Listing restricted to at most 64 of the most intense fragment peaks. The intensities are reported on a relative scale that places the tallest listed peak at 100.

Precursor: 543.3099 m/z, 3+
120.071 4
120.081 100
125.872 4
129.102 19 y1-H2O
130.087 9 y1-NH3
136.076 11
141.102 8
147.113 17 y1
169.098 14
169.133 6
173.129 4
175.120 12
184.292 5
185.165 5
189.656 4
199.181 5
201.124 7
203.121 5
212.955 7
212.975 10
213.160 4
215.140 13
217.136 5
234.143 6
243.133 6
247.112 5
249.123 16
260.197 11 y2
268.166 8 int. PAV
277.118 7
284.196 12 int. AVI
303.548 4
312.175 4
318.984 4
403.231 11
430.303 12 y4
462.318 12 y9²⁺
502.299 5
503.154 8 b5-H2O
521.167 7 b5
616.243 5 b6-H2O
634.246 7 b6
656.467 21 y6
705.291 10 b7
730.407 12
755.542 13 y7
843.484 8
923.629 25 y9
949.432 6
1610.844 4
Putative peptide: N(deam)SGSC(pam)LAPAVIIGLLK (0.95)
Calculated monoisotopic mass: 1626.9015 Da
Error: +3.9 ppm
Intensity explained: 37%
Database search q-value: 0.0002
Protein's organism: Bos taurus
Precursor neutral mass: 1626.908 Da
Order not fixed by the main ion series: N1-C5, P8-A9, G13-L14

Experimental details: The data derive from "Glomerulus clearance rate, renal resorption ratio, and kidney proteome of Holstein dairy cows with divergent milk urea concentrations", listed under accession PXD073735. Species: Bos taurus. The digest was prepared with trypsin. Acquisition instrument: Q Exactive HF.